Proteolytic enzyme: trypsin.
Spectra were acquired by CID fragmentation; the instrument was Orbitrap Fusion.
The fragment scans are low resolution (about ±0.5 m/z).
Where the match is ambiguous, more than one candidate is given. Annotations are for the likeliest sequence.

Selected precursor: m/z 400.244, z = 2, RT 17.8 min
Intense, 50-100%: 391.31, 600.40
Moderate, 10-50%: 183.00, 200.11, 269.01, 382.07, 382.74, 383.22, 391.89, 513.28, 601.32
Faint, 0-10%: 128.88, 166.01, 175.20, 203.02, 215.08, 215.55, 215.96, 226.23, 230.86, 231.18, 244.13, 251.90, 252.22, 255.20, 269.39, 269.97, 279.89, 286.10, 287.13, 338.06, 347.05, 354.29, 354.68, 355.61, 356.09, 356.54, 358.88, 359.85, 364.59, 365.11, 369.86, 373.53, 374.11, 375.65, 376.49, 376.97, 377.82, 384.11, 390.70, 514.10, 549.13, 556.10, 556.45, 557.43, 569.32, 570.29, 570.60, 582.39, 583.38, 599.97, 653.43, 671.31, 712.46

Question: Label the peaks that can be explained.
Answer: 183.00 (b2-NH3) | 200.11 (b2) | 226.23 (y2-H2O) | 244.13 (y2) | 269.01 (b3-H2O) | 287.13 (b3) | 365.11 (y6++) | 391.31 (precursor-H2O++) | 513.28 (y4) | 514.10 (y4 iso1) | 582.39 (y5-H2O) | 600.40 (y5) | 601.32 (y5 iso1) | 653.43 (b6)

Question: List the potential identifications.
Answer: {"AQSIRPK": "95%"}